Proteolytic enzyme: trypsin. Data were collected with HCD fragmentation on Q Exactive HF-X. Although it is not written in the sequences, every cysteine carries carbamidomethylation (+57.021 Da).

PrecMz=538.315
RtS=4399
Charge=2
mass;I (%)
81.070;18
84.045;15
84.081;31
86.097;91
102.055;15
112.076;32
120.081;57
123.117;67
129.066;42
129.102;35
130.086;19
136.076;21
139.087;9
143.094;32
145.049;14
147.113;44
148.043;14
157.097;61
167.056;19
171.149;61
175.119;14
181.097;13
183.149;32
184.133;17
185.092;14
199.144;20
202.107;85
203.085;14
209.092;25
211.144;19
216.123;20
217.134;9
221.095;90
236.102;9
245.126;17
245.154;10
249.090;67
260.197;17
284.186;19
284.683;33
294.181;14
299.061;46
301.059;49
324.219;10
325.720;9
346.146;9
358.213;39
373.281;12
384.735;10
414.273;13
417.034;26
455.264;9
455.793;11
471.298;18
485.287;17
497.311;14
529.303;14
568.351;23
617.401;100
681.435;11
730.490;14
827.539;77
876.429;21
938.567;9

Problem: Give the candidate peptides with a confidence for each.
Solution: M(+15.99)TPLPFLLK (confidence 99%)

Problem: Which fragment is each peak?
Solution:
immonium K-NH3	84.08
immonium L/I	86.10
immonium F	120.08
y1-H2O	129.10
y1-NH3	130.09
y1	147.11
b2-CH4SO	185.09
a2	221.10
b2	249.09
y2	260.20
b3	346.15
int(LPF)	358.21
y3	373.28
y7^2+	414.27
int(PLPF)	455.26
y8-H2O^2+	455.79
int(LPFL)	471.30
int(PLPFL)	568.35
y5	617.40
int(PLPFLL)	681.44
y6	730.49
y7	827.54

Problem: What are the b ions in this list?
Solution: b2 and b3.

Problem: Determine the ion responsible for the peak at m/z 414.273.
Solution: m/z 414.273, ion y7^2+, the last 7 residues (PLPFLLK), charge 2+.

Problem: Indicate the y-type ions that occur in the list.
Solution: y1, y2, y3, y5, y6 and y7.

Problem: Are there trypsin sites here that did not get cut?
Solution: No.